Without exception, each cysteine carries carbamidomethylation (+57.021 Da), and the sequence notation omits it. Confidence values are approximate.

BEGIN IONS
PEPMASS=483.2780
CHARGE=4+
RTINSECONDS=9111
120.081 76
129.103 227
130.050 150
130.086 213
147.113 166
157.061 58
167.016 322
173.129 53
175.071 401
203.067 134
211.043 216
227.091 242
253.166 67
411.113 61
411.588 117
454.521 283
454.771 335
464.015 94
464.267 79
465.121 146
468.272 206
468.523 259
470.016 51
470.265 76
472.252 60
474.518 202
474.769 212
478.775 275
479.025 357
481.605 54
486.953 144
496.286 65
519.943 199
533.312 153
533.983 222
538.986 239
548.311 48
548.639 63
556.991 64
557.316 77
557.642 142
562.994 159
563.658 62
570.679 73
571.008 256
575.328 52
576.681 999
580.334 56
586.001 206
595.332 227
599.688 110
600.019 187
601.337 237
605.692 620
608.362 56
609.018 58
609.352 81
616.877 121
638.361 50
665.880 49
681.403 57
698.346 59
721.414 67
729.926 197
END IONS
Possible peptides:
  DSLRPEAARYLERLIK: secure, 99%
PTMs: none
Matched intensity: 54%
Measured neutral mass: 1929.083 Da
Order not fixed by the main ion series: A7-R13
What each peak is: 147.113 [y1+], 616.877 [y10++], 411.588 [y10+++], 681.403 [y11++], 729.926 [y12++], 486.953 [y12+++], 538.986 [y13+++], 576.681 [y14+++], 605.692 [y15+++], 454.521 [y15++++], 203.067 [b2+], 472.252 [b4+], 698.346 [b6+], 519.943 [b13+++], 557.642 [b14+++], 595.332 [b15+++], 129.103 [y1-H2O+], 130.086 [y1-NH3+], 608.362 [y10-NH3++], 721.414 [y12-NH3++], 175.071 [a2+], 478.775 [precursor-H2O++++], 479.025 [precursor-NH3++++], 496.286 [int(LRPE)], 454.771 [y15++++ 13C]

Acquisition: Sample: Homo sapiens. Sample conditions: method: Q Exactive, LC-MS/MS. The proteins were cleaved with trypsin. Precursor fragmentation: HCD.